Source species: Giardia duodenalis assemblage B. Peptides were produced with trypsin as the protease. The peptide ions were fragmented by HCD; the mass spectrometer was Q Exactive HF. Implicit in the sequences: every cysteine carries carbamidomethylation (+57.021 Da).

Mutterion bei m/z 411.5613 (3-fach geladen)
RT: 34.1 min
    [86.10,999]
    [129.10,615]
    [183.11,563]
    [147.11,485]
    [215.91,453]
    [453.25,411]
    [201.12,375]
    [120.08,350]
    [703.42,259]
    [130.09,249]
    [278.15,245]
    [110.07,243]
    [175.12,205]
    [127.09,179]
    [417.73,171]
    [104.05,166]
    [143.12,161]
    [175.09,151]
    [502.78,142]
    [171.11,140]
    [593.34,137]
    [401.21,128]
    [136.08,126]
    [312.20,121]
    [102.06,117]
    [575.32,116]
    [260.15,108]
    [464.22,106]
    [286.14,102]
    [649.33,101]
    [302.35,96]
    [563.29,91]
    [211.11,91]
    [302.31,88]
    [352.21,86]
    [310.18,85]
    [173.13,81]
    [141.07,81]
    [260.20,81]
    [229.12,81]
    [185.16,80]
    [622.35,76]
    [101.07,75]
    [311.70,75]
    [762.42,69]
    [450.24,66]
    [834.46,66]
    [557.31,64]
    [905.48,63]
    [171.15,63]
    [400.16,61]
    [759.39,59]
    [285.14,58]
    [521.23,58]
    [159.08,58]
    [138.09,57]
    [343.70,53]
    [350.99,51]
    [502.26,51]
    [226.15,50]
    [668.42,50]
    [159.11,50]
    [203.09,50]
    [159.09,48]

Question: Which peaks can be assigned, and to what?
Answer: immonium L/I 86.10, a1 102.06, immonium M 104.05, y1-H2O 129.10, y1-NH3 130.09, int. VA-CO 143.12, y1 147.11, immonium W 159.09, int. VA 171.11, int. AM-CO 175.09, a2 201.12, int. AM 203.09, b2-H2O 211.11, b2 229.12, y2 260.20, b3-H2O 310.18, y5-NH3^2+ 343.70, y5^2+ 352.21, y6^2+ 417.73, y7^2+ 453.25, y8^2+ 502.78, y4-H2O 557.31, y4 575.32, y5 703.42, y6 834.46, y7 905.48

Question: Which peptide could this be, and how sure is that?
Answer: EVVAMKEWIK - 0.99

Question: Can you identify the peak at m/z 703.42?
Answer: Assignment for m/z 703.42: y5, i.e. the last 5 residues (KEWIK), charge 1+.

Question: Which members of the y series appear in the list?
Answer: y1, y2, y4, y5, y6, y7 and y8.

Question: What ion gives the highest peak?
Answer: m/z 86.10 is labelled immonium L/I, which refers to the immonium ion of leucine or isoleucine.